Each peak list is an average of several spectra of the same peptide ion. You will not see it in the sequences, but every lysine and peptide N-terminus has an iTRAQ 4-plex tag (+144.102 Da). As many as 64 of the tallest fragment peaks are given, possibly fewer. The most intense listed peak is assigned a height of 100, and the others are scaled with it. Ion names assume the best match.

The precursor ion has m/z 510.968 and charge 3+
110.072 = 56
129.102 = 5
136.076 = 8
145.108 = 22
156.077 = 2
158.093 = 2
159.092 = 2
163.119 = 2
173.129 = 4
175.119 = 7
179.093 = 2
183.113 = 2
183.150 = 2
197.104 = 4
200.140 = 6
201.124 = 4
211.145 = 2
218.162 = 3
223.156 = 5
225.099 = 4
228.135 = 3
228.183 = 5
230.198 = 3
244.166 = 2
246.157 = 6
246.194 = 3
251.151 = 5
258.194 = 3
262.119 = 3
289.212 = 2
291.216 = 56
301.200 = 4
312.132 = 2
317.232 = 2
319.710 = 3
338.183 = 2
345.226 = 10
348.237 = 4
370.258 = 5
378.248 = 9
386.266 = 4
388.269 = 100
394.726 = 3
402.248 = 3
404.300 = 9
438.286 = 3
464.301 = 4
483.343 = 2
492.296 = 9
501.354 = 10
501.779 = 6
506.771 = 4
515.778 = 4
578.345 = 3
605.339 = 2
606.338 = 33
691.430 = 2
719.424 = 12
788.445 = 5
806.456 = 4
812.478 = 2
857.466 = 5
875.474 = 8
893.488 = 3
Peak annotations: 110.07 is immonium H, 145.11 is whole tag, 173.13 is int IS-CO, 183.11 is int IS-H2O, 183.15 is int LP-CO, 197.10 is int SH-CO, 200.14 is int NI-CO, 201.12 is int IS, 211.15 is int LP, 218.16 is a1+, 223.16 is int HL-CO, 225.10 is int SH, 228.14 is int NI, 246.16 is b1+, 251.15 is int HL, 262.12 is int FN, 291.22 is y1+, 312.13 is int SSH, 317.23 is a2+, 319.71 is y4++, 338.18 is int SHL, 345.23 is b2+, 370.26 is y2-H2O+, 388.27 is y2+, 464.30 is a3+, 483.34 is y3-H2O+, 492.30 is b3+, 501.35 is y3+, 506.77 is b8-H2O++, 515.78 is b8++, 578.35 is a4+, 606.34 is b4+, 691.43 is a5+, 719.42 is b5+, 788.45 is b6-H2O+, 806.46 is b6+, 812.48 is y6+, 875.47 is b7-H2O+, 893.49 is b7+
Top hit: TVFNISSHLPK
Estimated confidence: firm
PTMs: only the fixed ones
Formula: C65[13C]6H115N17[15N]2O18
Order not fixed by the main ion series: none

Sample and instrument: Biological source: Plasmodium falciparum. Dissociation method: HCD.